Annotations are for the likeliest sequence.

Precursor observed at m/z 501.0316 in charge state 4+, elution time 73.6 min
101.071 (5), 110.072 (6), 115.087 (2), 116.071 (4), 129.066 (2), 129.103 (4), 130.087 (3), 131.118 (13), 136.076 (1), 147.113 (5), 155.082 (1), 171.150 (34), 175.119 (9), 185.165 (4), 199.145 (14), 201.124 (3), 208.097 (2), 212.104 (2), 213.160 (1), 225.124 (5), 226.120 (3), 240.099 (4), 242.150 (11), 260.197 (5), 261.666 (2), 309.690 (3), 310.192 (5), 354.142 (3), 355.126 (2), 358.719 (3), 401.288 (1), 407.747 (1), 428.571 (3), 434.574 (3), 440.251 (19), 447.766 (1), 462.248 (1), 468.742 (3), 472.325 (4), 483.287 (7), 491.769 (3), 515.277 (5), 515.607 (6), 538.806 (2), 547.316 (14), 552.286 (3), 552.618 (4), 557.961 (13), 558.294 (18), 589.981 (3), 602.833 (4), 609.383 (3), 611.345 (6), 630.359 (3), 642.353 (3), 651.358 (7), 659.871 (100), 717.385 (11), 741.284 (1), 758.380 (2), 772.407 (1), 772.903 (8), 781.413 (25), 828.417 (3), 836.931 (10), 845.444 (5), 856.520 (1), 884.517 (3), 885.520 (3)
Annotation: y1 (175.119), y3 (401.288), y4 (472.325), y5 (609.383), y7++ (447.766), y8++ (483.287), y9++ (547.316), y10++ (611.345), y11++ (659.871), y11+++ (440.251), y12++ (717.385), y13++ (781.413), y14++ (845.444), b2 (199.145), y9-NH3++ (538.806), y10-NH3++ (602.833), y11-NH3++ (651.358), y13-H2O++ (772.407), y13-NH3++ (772.903), y14-NH3++ (836.931), a2 (171.150), internal VL-CO (185.165), internal VL (213.160), internal PQ (226.120), internal LQ (242.150), imm. Q (101.071), imm. H (110.072)
Likeliest peptide: VVLQQDPQQAREHALLR 99%
PTMs: none | Chemical formula: C86H145N29O26 | Theoretical neutral mass: 2000.0916 Da | Intensity explained: 67% | Cleavages seen: 13 of 16 | Order not shown by the fragments: R11-E12

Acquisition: Sample species: Homo sapiens. The sample: material: stimulated saliva; extract: LysC and trypsin digest; method: nano-LC C18 reversed phase, Q Exactive HF, top12 DDA HCD. Protein digestion was performed with trypsin. Fragmentation = HCD.